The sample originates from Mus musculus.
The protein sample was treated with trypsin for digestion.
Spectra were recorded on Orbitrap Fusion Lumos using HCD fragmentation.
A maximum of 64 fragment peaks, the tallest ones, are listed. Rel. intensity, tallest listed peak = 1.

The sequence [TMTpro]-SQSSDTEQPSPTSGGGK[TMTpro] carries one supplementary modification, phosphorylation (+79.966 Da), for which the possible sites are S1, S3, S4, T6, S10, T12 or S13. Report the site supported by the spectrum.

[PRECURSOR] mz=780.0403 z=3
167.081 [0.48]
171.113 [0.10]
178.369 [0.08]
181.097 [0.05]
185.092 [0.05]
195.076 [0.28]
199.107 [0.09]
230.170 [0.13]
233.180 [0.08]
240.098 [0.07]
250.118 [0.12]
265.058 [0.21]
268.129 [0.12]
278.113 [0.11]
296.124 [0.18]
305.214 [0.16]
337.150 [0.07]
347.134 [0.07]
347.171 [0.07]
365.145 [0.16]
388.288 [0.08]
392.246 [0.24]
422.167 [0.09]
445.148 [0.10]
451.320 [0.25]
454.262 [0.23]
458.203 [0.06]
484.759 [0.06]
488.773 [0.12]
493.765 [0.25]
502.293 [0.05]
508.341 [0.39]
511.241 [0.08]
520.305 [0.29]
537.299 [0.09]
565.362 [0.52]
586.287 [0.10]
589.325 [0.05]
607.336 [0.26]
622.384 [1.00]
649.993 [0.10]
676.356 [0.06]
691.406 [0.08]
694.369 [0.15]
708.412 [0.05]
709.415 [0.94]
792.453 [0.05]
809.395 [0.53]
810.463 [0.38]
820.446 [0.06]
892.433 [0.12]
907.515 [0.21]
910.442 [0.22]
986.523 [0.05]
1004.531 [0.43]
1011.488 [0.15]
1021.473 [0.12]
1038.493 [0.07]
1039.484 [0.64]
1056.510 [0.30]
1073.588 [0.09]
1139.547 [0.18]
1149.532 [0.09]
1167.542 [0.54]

S10 is the modified position, so the peptide reads [TMTpro]-SQSSDTEQPS[Phospho]PTSGGGK[TMTpro]. y7++ at 454.262, y6 at 810.463 and y7 at 907.515 will fit S10 but will not fit T12. y7++ at 454.262, y5 at 709.415 and y6 at 810.463 will fit S10 but will not fit S13. The ions b6 at 910.442, b7 at 1039.484 and b8 at 1167.542 fit S10 and not T6.

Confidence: 0.99
Annotated peaks: int. PT-CO 171.113, int. PT-H2O 181.097, int. PT 199.107, int. PS[Phospho] 265.058, tag ion 305.214, b1 392.246, y1 451.320, y7++ 454.262, y8-H3PO4++ 488.773, b2-H2O 502.293, y2 508.341, b2 520.305, y9-H3PO4++ 537.299, y3 565.362, y9++ 586.287, b3-H2O 589.325, b3 607.336, y4 622.384, b4-H2O 676.356, y5-H2O 691.406, b4 694.369, y5 709.415, y6-H2O 792.453, b5 809.395, y6 810.463, b6-H2O 892.433, y7 907.515, b6 910.442, a7 1011.488, b7-H2O 1021.473, b7 1039.484, y8-H2O 1056.510, y9-H3PO4 1073.588, a8 1139.547, b8-H2O 1149.532, b8 1167.542